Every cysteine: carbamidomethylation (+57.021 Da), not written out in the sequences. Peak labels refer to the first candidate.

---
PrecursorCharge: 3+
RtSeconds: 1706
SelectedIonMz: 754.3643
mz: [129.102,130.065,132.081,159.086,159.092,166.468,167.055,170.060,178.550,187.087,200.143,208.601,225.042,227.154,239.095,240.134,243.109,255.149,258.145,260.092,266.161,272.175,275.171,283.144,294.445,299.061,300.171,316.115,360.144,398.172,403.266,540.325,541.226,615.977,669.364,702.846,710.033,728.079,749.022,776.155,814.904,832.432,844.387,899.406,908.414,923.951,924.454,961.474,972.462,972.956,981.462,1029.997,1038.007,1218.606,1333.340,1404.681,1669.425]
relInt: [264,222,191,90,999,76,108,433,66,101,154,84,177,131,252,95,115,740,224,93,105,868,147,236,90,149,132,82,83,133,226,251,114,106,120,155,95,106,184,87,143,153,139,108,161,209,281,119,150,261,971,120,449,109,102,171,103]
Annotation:
129.10 y1-H2O
159.09 imm. W
243.11 internal-NQ
258.15 y2-NH3
266.16 internal-HK
272.18 a2
275.17 y2
300.17 b2
403.27 y3
540.33 y4
669.36 y5
702.85 y11 2+
814.90 y13-NH3 2+
832.43 y6
923.95 y15 2+
924.45 y15 2+ M+1
961.47 y7
972.46 y16-H2O 2+
972.96 y16-NH3 2+
981.46 y16 2+
1038.01 y17 2+
1218.61 y9
1404.68 y11
Peptide matches: {"WLDSNQLADKEEYEHKQK": "near certain, 99%"}
Theoretical neutral mass: 2260.0760 Da; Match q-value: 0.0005; Precursor neutral mass: 2260.071 Da

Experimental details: The enzyme used for digestion was trypsin. MS used: Orbitrap Fusion.